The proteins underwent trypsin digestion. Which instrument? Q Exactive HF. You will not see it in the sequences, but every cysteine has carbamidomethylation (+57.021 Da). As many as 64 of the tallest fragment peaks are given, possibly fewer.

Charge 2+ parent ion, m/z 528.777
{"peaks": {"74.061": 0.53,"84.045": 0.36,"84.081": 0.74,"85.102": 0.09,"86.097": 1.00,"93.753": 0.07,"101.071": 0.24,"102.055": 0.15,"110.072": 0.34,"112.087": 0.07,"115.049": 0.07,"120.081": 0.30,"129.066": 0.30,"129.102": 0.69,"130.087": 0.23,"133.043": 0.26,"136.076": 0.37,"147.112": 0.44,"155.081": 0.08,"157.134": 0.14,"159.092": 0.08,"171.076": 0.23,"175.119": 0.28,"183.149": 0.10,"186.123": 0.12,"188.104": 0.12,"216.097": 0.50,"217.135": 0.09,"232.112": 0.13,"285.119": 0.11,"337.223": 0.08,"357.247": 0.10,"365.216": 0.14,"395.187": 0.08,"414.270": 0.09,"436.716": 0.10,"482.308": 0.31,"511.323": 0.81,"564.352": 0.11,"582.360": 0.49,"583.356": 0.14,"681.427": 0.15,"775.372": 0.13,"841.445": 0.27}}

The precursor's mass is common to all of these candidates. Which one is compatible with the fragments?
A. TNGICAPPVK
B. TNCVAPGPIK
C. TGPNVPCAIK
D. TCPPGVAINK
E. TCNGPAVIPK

Choose B, TNCVAPGPIK. Series b and y, matched ions: 4 for A, 7 for B, 1 for C, 1 for D and 3 for E.

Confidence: 99%
Ion assignments: a1 74.061 | imm. K-NH3 84.081 | imm. L/I 86.097 | y1-H2O 129.102 | y1-NH3 130.087 | imm. C(cam) 133.043 | y1 147.112 | int(PG) 155.081 | a2 188.104 | b2 216.097 | y3 357.247 | int(PGPI) 365.216 | y4 414.270 | y5 511.323 | y6 582.360 | y7 681.427